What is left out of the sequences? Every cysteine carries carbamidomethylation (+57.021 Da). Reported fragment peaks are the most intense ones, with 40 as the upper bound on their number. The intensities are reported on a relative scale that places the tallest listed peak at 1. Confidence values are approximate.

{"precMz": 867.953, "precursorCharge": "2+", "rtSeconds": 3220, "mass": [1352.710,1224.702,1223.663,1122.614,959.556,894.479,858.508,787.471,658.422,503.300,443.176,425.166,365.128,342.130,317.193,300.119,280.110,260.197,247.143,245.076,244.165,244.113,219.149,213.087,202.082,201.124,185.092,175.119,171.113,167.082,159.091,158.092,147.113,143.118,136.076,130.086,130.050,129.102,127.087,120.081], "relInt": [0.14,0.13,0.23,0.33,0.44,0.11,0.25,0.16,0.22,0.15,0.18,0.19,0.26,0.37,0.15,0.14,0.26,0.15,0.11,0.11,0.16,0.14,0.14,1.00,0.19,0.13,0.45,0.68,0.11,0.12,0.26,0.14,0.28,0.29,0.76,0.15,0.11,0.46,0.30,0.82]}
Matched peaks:
175.119,y_1
658.422,y_6
787.471,y_7
858.508,y_8
959.556,y_9
1122.614,y_10
1223.663,y_11
1352.710,y_12
171.113,b_2
158.092,y_1-NH3
143.118,a_2
342.130,internal PDE
443.176,internal PDET
136.076,immonium Y
Peptide: GLPDETYTAESIALVR
Confidence: high
Modifications: none | Monoisotopic mass: 1733.8836 Da | Explained intensity: 40%

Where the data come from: Proteins were proteolysed with trypsin. Fragmentation technique: HCD.